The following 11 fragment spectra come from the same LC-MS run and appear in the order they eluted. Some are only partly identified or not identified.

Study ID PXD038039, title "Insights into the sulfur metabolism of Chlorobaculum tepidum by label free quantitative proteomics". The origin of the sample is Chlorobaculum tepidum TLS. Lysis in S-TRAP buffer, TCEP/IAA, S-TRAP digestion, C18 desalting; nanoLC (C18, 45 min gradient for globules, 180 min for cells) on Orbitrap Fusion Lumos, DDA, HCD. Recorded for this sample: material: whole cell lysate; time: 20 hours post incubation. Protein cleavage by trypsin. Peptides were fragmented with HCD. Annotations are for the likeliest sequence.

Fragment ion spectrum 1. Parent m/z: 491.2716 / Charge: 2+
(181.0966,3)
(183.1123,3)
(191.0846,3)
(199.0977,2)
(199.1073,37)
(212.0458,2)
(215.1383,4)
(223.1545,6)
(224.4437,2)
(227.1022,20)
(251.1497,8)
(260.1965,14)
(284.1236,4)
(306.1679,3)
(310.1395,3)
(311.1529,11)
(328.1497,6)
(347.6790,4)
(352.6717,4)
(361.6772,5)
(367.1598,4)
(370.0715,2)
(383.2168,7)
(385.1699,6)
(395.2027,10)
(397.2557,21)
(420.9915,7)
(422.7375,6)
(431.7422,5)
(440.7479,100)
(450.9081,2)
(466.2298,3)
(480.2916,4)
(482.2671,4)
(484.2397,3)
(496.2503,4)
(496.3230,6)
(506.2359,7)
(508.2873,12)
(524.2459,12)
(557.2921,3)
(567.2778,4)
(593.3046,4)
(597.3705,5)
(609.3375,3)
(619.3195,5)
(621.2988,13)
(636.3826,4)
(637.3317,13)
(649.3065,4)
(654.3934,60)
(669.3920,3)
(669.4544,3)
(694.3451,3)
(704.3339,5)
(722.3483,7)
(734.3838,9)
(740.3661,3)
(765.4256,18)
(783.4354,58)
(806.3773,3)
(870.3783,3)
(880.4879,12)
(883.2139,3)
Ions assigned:
  260.1965 y2 +IK
  397.2557 y3 +H
  496.3230 y4 +V
  597.3705 y5 +T
  654.3934 y6 +G
  783.4354 y7 +E
  880.4879 y8 +P
  440.7479 y8++
  199.1073 b2 +TP
  328.1497 b3 +E
  385.1699 b4 +G
  722.3483 b7 +TVH
  361.6772 b7++
  636.3826 y6-H2O
  765.4256 y7-H2O
  383.2168 y7-H2O++
  431.7422 y8-H2O++
  181.0966 b2-H2O
  310.1395 b3-H2O
  367.1598 b4-H2O
  567.2778 b6-H2O
  704.3339 b7-H2O
  352.6717 b7-H2O++
  482.2671 precursor-H2O++
  223.1545 internal HI-CO
  227.1022 internal PE
  251.1497 internal HI
  284.1236 internal PEG
  395.2027 internal GTVH
  484.2397 internal PEGTV
  621.2988 internal PEGTVH
Match: TPEGTVHIK (99%)
Intensity explained: 75%
Bonds covered: 7 of 8
Protein match: Small ribosomal subunit protein uS11 (rpsK, Q8KAJ6)
Location: 14-22
Species: Chlorobaculum tepidum
Peptide ends: one end was not made by the enzyme

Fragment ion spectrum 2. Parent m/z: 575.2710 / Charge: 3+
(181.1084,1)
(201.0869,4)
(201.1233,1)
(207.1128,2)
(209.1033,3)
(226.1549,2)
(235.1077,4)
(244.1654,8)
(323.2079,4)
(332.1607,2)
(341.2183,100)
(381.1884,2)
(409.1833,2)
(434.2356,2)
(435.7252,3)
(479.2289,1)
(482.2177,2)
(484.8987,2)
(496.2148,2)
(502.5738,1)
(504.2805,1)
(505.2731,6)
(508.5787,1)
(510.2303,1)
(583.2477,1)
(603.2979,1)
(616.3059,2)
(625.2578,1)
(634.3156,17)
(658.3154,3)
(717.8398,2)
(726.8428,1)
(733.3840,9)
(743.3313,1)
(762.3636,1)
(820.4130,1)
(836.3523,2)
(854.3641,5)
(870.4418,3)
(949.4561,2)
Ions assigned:
  434.2356 y4
  505.2731 y5 +A
  634.3156 y6 +E
  733.3840 y7 +V
  870.4418 y8 +H
  435.7252 y8++
  658.3154 y12++
  726.8428 y13++ +H
  484.8987 y13+++
  762.3636 y14++ +A
  508.5787 y14+++
  201.0869 b2 +AE
  409.1833 b4 +AH
  510.2303 b5 +T
  625.2578 b6 +D
  854.3641 b8 +TQ
  496.2148 b9++ +H
  616.3059 y6-H2O
  717.8398 y13-H2O++
  836.3523 b8-H2O
  381.1884 a4
Match: AEAHTDTQHVEAATSR (99%)
Intensity explained: 34%
Bonds covered: 10 of 15
Protein match: NADH dehydrogenase I, subunit 5 (ndhF, Q8KEB5)
Location: 562-577
Species: Chlorobaculum tepidum
Peptide ends: one end was not made by the enzyme

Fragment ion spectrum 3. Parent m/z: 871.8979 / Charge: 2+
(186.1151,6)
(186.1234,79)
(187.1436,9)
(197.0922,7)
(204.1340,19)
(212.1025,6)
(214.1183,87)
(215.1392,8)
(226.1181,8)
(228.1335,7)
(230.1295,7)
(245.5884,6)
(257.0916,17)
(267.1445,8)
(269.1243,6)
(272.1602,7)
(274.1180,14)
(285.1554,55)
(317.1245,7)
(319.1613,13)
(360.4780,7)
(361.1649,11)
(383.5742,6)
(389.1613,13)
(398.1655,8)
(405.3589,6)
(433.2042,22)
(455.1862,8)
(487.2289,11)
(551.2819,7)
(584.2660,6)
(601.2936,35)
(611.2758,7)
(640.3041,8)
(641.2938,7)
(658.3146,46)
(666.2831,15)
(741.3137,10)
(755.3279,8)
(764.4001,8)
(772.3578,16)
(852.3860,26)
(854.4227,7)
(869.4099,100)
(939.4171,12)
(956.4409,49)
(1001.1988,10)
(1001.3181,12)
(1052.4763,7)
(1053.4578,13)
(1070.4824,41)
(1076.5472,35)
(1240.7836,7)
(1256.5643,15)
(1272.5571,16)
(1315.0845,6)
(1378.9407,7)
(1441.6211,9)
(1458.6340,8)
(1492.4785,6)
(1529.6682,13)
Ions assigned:
  204.1340 y2 +GK
  319.1613 y3 +D
  433.2042 y4 +N
  601.2936 y6 +PA
  658.3146 y7 +G
  772.3578 y8 +N
  869.4099 y9 +P
  956.4409 y10 +S
  1070.4824 y11 +N
  1256.5643 y12 +W
  1458.6340 y13 +W(ox)
  1529.6682 y14 +A
  214.1183 b2 +NV
  285.1554 b3 +A
  487.2289 b4 +W(ox)
  584.2660 y6-NH3
  640.3041 y7-H2O
  641.2938 y7-NH3
  755.3279 y8-NH3
  852.3860 y9-NH3
  939.4171 y10-NH3
  1052.4763 y11-H2O
  1053.4578 y11-NH3
  1441.6211 y13-NH3
  197.0922 b2-NH3
  267.1445 b3-H2O
  186.1234 a2
  212.1025 internal PN
  226.1181 internal GPA
  269.1243 internal PNG
  274.1180 internal AW(ox)
  361.1649 internal W(ox)W-CO
  389.1613 internal W(ox)W
  398.1655 internal PAND
  455.1862 internal PANDG
Match: NVAW(ox)WNSPNGPANDGK (70%)

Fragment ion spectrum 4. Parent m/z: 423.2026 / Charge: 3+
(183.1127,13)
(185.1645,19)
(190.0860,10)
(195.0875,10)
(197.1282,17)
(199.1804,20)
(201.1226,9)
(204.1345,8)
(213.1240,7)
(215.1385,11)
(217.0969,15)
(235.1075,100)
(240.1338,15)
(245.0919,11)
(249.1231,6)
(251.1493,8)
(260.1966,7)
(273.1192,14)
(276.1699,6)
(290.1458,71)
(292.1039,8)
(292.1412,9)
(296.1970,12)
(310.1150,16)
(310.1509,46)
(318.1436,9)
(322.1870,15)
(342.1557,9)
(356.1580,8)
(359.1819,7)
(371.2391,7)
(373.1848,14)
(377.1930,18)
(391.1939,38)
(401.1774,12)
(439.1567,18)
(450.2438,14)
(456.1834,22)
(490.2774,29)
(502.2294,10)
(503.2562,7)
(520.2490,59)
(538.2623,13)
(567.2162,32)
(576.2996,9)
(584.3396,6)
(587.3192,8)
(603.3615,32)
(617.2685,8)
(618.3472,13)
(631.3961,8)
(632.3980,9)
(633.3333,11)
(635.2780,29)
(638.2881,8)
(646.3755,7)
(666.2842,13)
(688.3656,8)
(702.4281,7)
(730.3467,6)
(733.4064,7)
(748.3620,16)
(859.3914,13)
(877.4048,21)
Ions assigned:
  290.1458 y2 +DR
  538.2623 y4 +FT
  635.2780 y5 +D(-h2o)
  318.1436 y5++
  748.3620 y6 +L
  503.2562 y8++ +KE
  391.1939 b3 +DFK
  520.2490 b4 +E
  633.3333 b5 +L
  730.3467 b6 +D(-h2o)
  877.4048 b7 +F
  273.1192 y2-NH3
  617.2685 y5-H2O
  245.0919 b2-H2O
  373.1848 b3-H2O
  502.2294 b4-H2O
  859.3914 b7-H2O
  235.1075 a2
  249.1231 internal FT
  276.1699 internal FK
Match: DFKELD(-h2o)FTDR (80%); alternatively DFKELDFT(-h2o)DR (10%)
Protein match: Chlorosome protein C (csmC, Q46367)
Location: 11-20
Species: Chlorobaculum tepidum

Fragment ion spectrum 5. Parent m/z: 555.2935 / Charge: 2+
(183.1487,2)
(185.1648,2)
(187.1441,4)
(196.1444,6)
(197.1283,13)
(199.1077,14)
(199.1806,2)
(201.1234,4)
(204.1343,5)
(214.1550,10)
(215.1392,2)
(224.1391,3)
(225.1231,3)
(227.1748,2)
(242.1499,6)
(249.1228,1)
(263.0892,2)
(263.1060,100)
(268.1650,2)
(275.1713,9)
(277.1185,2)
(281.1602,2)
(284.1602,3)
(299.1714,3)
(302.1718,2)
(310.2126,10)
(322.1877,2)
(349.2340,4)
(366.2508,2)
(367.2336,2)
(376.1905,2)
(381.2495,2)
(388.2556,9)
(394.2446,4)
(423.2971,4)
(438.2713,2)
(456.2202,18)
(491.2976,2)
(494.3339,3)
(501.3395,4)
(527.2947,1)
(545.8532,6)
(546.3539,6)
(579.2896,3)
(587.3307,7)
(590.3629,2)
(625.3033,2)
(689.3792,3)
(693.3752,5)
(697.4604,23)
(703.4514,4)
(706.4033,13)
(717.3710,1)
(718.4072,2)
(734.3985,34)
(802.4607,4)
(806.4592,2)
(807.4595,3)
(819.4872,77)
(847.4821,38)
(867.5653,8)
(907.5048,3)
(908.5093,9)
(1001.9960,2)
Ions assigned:
  263.1060 y2 +PM(ox)
  376.1905 y3 +I
  587.3307 b5
  734.3985 b6 +F
  847.4821 b7 +I
  199.1077 y2-CH4SO
  717.3710 b6-NH3
  706.4033 a6
  819.4872 a7
  284.1602 internal VSP
Match: RVSPFFIPM(ox) (30%)

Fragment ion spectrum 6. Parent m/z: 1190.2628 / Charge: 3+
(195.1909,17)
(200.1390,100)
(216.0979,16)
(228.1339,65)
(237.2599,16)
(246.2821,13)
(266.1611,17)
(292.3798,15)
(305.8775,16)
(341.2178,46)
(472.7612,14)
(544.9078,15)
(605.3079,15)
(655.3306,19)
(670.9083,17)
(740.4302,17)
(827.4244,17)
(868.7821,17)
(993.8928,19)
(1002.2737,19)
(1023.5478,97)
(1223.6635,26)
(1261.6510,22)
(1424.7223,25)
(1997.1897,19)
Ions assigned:
  740.4302 y6
  1023.5478 y9 +PGE
  1223.6635 y11 +SL
  228.1339 b2 +NL
  341.2178 b3 +L
  266.1611 y2-H2O
  200.1390 a2
  216.0979 internal NT
Match: NLLSNTIEITSQNHGFAVEM(ox)ESLPGELELTHK selected as M+1 (55%)

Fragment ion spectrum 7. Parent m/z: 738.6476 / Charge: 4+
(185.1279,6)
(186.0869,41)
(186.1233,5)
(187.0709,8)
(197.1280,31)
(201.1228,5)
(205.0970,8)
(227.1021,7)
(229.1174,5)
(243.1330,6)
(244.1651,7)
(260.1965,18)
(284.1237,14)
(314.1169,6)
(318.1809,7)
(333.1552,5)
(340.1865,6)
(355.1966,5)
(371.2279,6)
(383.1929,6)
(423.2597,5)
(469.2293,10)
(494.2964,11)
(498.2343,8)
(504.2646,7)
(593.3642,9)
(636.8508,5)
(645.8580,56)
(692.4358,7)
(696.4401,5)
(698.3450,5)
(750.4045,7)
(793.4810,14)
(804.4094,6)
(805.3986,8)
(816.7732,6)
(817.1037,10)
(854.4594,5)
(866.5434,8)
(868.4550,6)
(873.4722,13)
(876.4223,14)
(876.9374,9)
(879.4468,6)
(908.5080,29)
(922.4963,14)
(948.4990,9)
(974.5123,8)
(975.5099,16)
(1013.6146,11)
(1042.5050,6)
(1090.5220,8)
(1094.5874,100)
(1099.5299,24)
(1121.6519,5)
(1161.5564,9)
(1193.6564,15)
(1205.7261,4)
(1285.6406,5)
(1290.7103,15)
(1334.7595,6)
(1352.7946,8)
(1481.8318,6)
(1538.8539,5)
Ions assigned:
  260.1965 y2 +IK
  504.2646 y4 +DE
  750.4045 y6 +FV
  879.4468 y7 +E
  1042.5050 y8 +Y
  1099.5299 y9 +G
  876.9374 y15++
  816.7732 y21+++
  854.4594 y22+++ +L
  873.4722 y23+++ +G
  922.4963 y24+++ +F
  186.0869 b2 +GQ
  333.1552 b3 +F
  371.2279 y3-H2O
  698.3450 y12-H2O++
  318.1809 internal FGL
  340.1865 internal EPL
  469.2293 internal EPLE
  817.1037 y21+++ iso1
Match: GQFGLVVLRVEPLEEGKGYEFVDEIK selected as M+1 (90%)
Intensity explained: 28%
Bonds covered: 11 of 25
Protein match: Elongation factor G (fusA-1, Q8KAG9)
Location: 512-537
Species: Chlorobaculum tepidum

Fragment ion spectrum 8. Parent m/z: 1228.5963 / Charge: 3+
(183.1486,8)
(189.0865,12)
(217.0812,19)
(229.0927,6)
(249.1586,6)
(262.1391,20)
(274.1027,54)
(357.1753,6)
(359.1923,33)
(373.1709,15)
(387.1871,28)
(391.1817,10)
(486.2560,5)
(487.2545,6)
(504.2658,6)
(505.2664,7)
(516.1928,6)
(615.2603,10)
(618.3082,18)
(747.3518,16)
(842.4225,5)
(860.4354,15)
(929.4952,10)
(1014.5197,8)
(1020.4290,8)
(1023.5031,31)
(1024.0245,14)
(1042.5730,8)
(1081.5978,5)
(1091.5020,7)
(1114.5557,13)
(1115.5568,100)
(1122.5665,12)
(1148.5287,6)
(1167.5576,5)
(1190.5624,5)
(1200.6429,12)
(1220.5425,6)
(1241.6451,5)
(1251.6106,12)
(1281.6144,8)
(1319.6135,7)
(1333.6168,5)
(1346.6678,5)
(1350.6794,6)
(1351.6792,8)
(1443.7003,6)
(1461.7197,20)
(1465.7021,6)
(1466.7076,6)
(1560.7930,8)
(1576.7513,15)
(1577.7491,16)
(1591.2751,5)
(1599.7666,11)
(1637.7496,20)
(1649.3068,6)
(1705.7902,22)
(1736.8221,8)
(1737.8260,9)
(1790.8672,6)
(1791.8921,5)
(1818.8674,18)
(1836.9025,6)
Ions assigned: none made
Match: unknown

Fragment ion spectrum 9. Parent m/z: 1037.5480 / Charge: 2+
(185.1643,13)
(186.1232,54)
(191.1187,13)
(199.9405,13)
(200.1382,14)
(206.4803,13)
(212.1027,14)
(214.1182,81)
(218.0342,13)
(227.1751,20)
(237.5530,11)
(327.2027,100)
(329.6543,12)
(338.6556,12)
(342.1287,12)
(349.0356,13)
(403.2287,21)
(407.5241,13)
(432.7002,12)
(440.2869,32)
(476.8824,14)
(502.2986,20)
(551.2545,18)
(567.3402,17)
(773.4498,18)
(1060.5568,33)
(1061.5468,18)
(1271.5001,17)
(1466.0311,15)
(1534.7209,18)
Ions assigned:
  403.2287 y4
  502.2986 y5 +V
  773.4498 y8 +GTI
  1060.5568 y11 +DTA
  1534.7209 y15
  214.1182 b2 +NV
  327.2027 b3 +L
  440.2869 b4 +L
  200.1382 y2-H2O
  186.1232 a2
  227.1751 internal LL
Match: NVLLVDDMIDTAGTIVNAAK selected as M+1 (90%)
Intensity explained: 61%
Bonds covered: 8 of 19
Protein match: Ribose-phosphate pyrophosphokinase (prs, Q8KCQ2)
Location: 214-233
Species: Chlorobaculum tepidum

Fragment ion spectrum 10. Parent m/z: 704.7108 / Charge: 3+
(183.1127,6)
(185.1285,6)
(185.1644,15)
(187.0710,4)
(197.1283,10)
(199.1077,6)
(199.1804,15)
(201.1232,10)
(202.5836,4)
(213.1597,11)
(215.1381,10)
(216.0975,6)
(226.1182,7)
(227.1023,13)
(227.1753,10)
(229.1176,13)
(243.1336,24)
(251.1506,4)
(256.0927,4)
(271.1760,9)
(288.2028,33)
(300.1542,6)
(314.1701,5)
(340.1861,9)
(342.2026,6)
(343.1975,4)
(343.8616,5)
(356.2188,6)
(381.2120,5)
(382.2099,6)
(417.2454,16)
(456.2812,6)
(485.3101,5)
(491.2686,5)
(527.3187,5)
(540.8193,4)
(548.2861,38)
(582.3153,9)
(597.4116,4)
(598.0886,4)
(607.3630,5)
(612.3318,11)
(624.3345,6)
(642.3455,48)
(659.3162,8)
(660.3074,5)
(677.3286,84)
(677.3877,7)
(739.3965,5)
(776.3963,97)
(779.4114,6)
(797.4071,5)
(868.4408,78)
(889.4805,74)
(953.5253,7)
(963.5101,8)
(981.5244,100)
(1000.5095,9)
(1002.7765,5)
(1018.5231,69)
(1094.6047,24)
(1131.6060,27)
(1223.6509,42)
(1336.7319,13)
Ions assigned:
  288.2028 y2 +LR
  417.2454 y3 +E
  548.2861 y4 +M
  677.3286 y5 +E
  776.3963 y6 +V
  889.4805 y7 +L
  1018.5231 y8 +E
  1131.6060 y9 +L
  343.1975 b3 +KVD
  456.2812 b4 +I
  527.3187 b5 +A
  642.3455 b6 +D
  739.3965 b7 +P
  868.4408 b8 +E
  981.5244 b9 +L
  491.2686 b9++
  1094.6047 b10 +L
  1223.6509 b11 +E
  612.3318 b11++
  1336.7319 b12 +L
  271.1760 y2-NH3
  659.3162 y5-H2O
  660.3074 y5-NH3
  1000.5095 y8-H2O
  624.3345 b6-H2O
  963.5101 b9-H2O
  953.5253 a9
  185.1285 internal IA
  185.1644 internal LV-CO
  187.0710 internal AD
  199.1077 internal PE-CO
  199.1804 internal LL-CO
  201.1232 internal DI-CO
  213.1597 internal LV
  215.1381 internal EL-CO
  227.1023 internal PE
  227.1753 internal LL
  229.1176 internal DI
  243.1336 internal EL
  300.1542 internal DIA
  340.1861 internal PEL
  342.2026 internal ELV
  356.2188 internal ELL
  582.3153 internal PELLE
Match: KVDIADPELLELVEMELR (99%)
Intensity explained: 90%
Bonds covered: 14 of 17
Protein match: Elongation factor Tu (tuf, Q8KAH0)
Location: 137-154
Species: Chlorobaculum tepidum
Peptide ends: one end was not made by the enzyme

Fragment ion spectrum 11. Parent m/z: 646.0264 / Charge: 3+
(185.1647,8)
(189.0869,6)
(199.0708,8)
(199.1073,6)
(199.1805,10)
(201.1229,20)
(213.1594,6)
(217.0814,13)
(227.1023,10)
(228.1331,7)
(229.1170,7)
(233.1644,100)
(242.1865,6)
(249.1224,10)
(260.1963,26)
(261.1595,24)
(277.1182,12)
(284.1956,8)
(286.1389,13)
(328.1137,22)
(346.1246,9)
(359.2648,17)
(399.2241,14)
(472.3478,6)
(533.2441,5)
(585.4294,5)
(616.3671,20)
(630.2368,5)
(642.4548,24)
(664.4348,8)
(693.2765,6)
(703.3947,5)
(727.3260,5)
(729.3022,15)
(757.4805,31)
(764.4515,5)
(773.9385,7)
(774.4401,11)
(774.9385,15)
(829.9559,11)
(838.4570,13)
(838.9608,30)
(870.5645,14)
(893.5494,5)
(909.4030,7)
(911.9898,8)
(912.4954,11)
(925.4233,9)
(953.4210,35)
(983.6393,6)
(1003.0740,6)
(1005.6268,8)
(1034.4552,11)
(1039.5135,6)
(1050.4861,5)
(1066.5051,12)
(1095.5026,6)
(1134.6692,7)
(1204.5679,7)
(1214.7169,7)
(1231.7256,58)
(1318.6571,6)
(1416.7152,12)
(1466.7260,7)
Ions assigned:
  260.1963 y2 +IK
  359.2648 y3 +V
  472.3478 y4 +I
  585.4294 y5 +L
  642.4548 y6 +G
  757.4805 y7 +D
  870.5645 y8 +L
  983.6393 y9 +I
  1134.6692 y10 +E(na)
  1231.7256 y11 +P
  616.3671 y11++
  773.9385 y14++ +SEV
  838.4570 y15++ +E
  911.9898 y16++ +F
  261.1595 b2 +LF
  953.4210 b8
  1066.5051 b9 +I
  242.1865 y2-H2O
  233.1644 a2
  925.4233 a8
  185.1647 internal IV-CO
  189.0869 internal ES-CO
  199.0708 internal ES-H2O
  201.1229 internal EV-CO
  213.1594 internal IV
  217.0814 internal ES
  229.1170 internal EV
  249.1224 internal FE-CO
  277.1182 internal FE
  284.1956 internal GLI
  286.1389 internal LDG
  328.1137 internal ESE-H2O
  346.1246 internal ESE
  399.2241 internal ILDG
  774.4401 y14++ iso1
  774.9385 y14++ iso2
  912.4954 y16++ iso1
Match: LFESEVPEILDGLIVIK + a sodium ion in place of a proton (+21.982 Da) (site open) (90%)
Protein match: Transcription termination/antitermination protein NusA (nusA, Q8KFT2)
Location: 252-268
Species: Chlorobaculum tepidum